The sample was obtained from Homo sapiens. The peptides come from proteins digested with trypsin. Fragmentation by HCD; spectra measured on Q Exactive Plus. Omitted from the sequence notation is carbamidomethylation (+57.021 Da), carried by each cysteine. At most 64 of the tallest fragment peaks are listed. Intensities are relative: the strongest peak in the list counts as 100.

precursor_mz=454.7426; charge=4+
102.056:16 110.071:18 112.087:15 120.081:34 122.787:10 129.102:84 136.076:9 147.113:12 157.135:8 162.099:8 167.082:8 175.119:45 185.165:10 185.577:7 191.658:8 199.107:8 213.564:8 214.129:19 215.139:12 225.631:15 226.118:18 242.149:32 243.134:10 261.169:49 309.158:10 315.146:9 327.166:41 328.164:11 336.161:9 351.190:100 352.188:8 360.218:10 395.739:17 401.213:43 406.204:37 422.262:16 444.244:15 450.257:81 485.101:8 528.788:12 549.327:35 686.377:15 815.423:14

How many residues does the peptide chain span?
Its length is 16 residues.

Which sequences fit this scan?
GRHVVLGAIENKVES(ph)K
Posterior probability: 99%

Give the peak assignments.
102.056 -> imm. E; 110.071 -> imm. H; 112.087 -> imm. R-NH3; 129.102 -> y1-H2O; 147.113 -> y1; 213.564 -> y3-NH3++; 214.129 -> b2; 225.631 -> b4++; 242.149 -> int LGA; 351.190 -> b3; 360.218 -> b7++; 395.739 -> b8++; 422.262 -> a4; 444.244 -> y4-H3PO4; 450.257 -> b4; 528.788 -> y10-H3PO4++; 549.327 -> b5; 686.377 -> y6-H3PO4; 815.423 -> y7-H3PO4

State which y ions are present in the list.
y1.

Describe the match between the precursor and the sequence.
That is an error of +0.5 ppm, since the calculated m/z is 454.7424.

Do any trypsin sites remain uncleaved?
The peptide has 2, after R2 and K12.

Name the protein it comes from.
N-alpha-acetyltransferase 10 (NAA10, P41227), residues 168 to 183.